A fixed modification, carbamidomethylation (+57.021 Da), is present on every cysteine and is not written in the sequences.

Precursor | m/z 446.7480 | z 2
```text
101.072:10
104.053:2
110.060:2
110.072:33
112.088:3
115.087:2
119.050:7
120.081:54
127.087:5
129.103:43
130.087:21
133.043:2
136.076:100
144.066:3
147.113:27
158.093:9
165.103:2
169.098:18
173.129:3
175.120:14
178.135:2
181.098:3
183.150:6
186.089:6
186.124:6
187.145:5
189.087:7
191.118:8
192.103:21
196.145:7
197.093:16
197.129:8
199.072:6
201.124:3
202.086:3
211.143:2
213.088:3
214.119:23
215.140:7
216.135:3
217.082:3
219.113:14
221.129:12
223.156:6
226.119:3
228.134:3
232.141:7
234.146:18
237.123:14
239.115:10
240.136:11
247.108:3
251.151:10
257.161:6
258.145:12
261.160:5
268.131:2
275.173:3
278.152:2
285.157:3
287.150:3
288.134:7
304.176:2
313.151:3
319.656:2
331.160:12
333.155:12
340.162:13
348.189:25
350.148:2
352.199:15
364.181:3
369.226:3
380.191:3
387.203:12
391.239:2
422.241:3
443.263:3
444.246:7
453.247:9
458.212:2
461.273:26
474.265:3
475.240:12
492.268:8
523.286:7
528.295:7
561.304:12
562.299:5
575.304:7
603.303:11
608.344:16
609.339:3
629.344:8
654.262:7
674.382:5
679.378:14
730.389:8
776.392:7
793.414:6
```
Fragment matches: 120.081 Imm-F | 129.103 y1-H2O | 130.087 y1-NH3 | 147.113 y1 | 186.124 a2 | 197.093 b2-NH3 | 214.119 b2 | 216.135 y2-H2O | 234.146 y2 | 257.161 a3 | 268.131 b3-NH3 | 285.157 b3 | 331.160 y3-NH3 | 333.155 NAF internal | 348.189 y3 | 443.263 y4-H2O | 444.246 y4-NH3 | 461.273 y4 | 608.344 y5 | 679.378 y6 | 776.392 y7-NH3 | 793.414 y7
Best hit: VNAFLNSK
Certainty: very high
Also possible: none found
Chemical formula: C40H65N11O12; Error: +0.0 ppm; Explained intensity: 36%; Backbone bonds with an ion: 7 of 7; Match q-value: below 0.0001; From protein: Large ribosomal subunit protein uL23m (mrp20, Q7SA60); Organism: Neurospora crassa; Precursor neutral mass: 891.481 Da

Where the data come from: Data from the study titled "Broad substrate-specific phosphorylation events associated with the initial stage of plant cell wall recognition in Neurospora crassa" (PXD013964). The origin of the sample is Neurospora crassa. Experimental condition: strain: FGSC 2489; genotype: wild type; medium: Vogel's salts, pre-grown on 2% sucrose; treatment: cellobiose; dose: 0.5%; time: 2 minute. Digestion of the proteins employed trypsin. The mass spectrometer used for acquisition was Q Exactive.